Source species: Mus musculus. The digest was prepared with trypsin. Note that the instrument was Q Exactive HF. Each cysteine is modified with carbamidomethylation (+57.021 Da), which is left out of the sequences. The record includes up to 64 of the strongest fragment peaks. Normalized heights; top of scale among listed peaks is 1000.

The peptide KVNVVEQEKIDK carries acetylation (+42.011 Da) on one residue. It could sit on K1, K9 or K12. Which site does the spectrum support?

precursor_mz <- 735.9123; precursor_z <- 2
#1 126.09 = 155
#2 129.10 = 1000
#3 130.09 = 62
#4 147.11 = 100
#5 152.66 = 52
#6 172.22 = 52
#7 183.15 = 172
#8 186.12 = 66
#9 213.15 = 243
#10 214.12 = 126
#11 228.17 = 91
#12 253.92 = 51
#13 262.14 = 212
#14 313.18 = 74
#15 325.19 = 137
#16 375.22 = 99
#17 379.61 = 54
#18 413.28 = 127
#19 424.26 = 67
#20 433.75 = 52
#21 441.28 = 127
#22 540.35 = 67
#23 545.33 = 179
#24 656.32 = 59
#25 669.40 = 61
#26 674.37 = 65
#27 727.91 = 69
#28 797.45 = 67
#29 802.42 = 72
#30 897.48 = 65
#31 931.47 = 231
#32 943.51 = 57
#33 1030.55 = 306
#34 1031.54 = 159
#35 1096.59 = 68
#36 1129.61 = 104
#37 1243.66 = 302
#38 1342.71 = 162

y1 at 147.11, y2 at 262.14 and y3 at 375.22: consistent with K9, not with K12. What is seen for y7 at 931.47, y8 at 1030.55 and y10 at 1243.66 fits K9 and does not fit K1. KVNVVEQEK[Acetyl]IDK, modified at K9.

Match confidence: 0.99
Fragment assignments:
ion	m/z
Imm-K(ac)-NH3	126.09
y1-H2O	129.10
y1-NH3	130.09
y1	147.11
internal VN-CO	186.12
internal VN	214.12
b2	228.17
y2	262.14
internal VNV	313.18
b3-NH3	325.19
y3	375.22
a4	413.28
b4-NH3	424.26
b4	441.28
b5	540.35
y4	545.33
b6	669.40
y5	674.37
b7	797.45
y6	802.42
y7	931.47
y8	1030.55
b9	1096.59
y9	1129.61
y10	1243.66
y11	1342.71